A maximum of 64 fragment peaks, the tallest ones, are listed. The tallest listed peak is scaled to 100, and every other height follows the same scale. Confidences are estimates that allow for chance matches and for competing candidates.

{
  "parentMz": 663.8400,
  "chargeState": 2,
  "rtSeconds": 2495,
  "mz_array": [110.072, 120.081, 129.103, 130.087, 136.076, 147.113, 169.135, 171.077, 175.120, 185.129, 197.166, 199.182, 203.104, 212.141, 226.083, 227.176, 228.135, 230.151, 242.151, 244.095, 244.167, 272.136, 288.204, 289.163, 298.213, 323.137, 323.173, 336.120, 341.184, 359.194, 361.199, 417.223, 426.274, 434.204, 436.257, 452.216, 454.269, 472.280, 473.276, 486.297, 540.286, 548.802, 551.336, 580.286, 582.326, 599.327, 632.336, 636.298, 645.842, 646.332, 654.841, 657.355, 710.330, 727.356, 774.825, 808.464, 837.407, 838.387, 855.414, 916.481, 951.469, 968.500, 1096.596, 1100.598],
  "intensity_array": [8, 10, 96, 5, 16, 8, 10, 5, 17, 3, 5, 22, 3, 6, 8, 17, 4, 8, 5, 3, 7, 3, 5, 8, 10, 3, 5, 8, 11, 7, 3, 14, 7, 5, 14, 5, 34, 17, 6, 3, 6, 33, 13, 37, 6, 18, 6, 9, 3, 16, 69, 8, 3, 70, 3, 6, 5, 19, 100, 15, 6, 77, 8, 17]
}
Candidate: ETKLQFYQNR (fairly high, 90%)
Modified residues: none | Molecular formula: C59H91N17O18 | Theoretical neutral mass: 1325.6728 Da | Bonds covered: 9 of 9 | Measured neutral mass: 1325.665 Da
Peak assignments: 120.081: F immonium; 136.076: Y immonium; 175.120: y1; 203.104: a2; 212.141: int(TK-H2O); 230.151: int(TK); 242.151: int(LQ); 272.136: y2-NH3; 289.163: y2; 341.184: b3-H2O; 359.194: b3; 417.223: y3; 454.269: b4-H2O; 472.280: b4; 540.286: y8-NH3++; 548.802: y8++; 580.286: y4; 582.326: b5-H2O; 599.327: y9++; 654.841: p-H2O++; 710.330: y5-NH3; 727.356: y5; 838.387: y6-NH3; 855.414: y6; 951.469: y7-NH3; 968.500: y7; 1096.596: y8

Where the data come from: The biological source of the sample is Homo sapiens. Fragmentation used: HCD.